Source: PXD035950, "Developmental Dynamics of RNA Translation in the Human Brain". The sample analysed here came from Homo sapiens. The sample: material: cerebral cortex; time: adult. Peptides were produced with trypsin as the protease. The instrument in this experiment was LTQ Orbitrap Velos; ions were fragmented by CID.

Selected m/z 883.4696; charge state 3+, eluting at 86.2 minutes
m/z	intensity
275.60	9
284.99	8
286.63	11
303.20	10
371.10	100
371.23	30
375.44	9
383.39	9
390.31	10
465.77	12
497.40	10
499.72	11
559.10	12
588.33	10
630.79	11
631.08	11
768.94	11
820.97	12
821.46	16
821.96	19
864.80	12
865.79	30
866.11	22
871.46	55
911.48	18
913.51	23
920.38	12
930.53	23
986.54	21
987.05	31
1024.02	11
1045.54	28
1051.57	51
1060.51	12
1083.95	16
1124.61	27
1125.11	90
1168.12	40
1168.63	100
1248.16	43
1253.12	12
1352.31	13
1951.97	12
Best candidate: GPGTSFEFALAIVEALN[+0.9840]GKEVAAQ[+0.9840]VK (fairly high, 90%)
Modifications: deamidation on N17 and deamidation on Q24; Theoretical neutral mass: 2647.3745 Da; Precursor mass error: +4.7 ppm; Share of listed intensity explained: 39%; From protein: Parkinson disease protein 7 (PARK7, Q99497); Location: 157-182; Protein's organism: Homo sapiens; Precursor neutral mass: 2647.387 Da
Peak assignments: y9++ = 465.77; y16++ = 821.46; y16++ iso1 = 821.96; y18++ = 913.51; y9 = 930.53; y19++ = 987.05; y10 = 1045.54; y20++ = 1051.57; b11-H2O = 1060.51; y21++ = 1125.11; y22++ = 1168.63